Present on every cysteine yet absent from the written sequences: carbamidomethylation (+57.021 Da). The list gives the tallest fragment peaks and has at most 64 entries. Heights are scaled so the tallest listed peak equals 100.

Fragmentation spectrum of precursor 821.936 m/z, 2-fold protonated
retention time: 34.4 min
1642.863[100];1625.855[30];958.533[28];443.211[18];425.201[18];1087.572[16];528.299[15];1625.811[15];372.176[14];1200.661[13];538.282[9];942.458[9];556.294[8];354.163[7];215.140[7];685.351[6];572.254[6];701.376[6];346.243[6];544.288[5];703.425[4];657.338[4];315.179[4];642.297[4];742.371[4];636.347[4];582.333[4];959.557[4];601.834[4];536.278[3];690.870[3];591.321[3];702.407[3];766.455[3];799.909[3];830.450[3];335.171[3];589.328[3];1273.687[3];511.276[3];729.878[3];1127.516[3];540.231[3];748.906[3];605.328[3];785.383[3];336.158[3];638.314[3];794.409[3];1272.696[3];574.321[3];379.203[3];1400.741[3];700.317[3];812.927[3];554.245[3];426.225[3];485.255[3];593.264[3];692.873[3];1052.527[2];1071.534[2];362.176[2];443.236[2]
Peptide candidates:
* ELEALEGAQINEAKK (high)
PTMs: none
Chemical formula: C70H119N19O26
Calculated mass: 1641.8574 Da
Matched intensity: 63%
Cleavages seen: 9 of 14
Species: Caulobacter vibrioides
Specificity: one end was not made by the enzyme
Residues the ladder does not order: E1-L2, A8-Q9, N11-E12, A13-K15
Annotated peaks: 346.243 = y3 +AKK; 589.328 = y5 +NE; 702.407 = y6 +I; 958.533 = y9 +GAQ; 1087.572 = y10 +E; 544.288 = y10++; 1200.661 = y11 +L; 636.347 = y12++ +A; 1400.741 = y13 +E; 372.176 = b3 +ELE; 443.211 = b4 +A; 556.294 = b5 +L; 685.351 = b6 +E; 742.371 = b7 +G; 748.906 = y14-NH3++; 354.163 = b3-H2O; 425.201 = b4-H2O; 538.282 = b5-H2O; 215.140 = a2; 528.299 = a5; 657.338 = a6; 812.927 = precursor-H2O++; 1642.863 = precursor

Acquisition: Species sampled: Caulobacter vibrioides NA1000. Enzyme used for proteolysis: trypsin. Spectra were acquired on timsTOF Pro.